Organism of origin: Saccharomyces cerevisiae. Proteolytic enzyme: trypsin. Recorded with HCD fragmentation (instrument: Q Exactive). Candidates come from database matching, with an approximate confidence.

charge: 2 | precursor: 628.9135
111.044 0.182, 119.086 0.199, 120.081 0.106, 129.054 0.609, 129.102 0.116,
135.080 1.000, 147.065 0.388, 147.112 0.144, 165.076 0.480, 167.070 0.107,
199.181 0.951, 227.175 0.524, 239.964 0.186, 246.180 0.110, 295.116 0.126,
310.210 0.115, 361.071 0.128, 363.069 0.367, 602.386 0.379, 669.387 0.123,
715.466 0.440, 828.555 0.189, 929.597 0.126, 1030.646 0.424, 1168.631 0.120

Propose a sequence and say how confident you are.
LLTTLLGSLVVK
Certainty: very strong

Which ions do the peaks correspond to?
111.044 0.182 [?], 119.086 0.199 [?], 120.081 0.106 [?], 129.054 0.609 [?], 129.102 0.116 [y1-H2O+],
135.080 1.000 [?], 147.065 0.388 [?], 147.112 0.144 [y1+], 165.076 0.480 [?], 167.070 0.107 [?],
199.181 0.951 [a2+], 227.175 0.524 [b2+], 239.964 0.186 [?], 246.180 0.110 [y2+], 295.116 0.126 [?],
310.210 0.115 [b3-H2O+], 361.071 0.128 [?], 363.069 0.367 [?], 602.386 0.379 [y6+], 669.387 0.123 [?],
715.466 0.440 [y7+], 828.555 0.189 [y8+], 929.597 0.126 [y9+], 1030.646 0.424 [y10+], 1168.631 0.120 [?]